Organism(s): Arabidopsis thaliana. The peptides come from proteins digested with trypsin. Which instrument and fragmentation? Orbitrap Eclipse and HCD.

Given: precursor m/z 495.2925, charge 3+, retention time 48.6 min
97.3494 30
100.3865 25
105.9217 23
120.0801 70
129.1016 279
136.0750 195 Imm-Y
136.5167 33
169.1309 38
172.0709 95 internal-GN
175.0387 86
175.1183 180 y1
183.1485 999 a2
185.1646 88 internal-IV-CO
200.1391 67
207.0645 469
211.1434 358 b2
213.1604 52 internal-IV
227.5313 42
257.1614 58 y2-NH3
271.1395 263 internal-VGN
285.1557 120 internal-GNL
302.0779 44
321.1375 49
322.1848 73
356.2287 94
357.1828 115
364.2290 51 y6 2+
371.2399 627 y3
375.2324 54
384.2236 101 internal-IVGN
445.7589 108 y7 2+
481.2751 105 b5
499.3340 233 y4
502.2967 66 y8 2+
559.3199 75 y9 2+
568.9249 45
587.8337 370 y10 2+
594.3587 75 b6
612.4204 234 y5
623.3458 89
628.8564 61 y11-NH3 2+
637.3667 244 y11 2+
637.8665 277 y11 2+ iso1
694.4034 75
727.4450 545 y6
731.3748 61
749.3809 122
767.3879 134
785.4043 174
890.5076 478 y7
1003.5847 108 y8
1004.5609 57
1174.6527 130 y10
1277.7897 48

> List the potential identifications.
PIVGNLYDIKPVR, high

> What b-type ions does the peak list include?
b2, b5 and b6.

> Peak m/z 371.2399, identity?
The peak at m/z 371.2399 belongs to y3, i.e. the last 3 residues (PVR), charge 1+.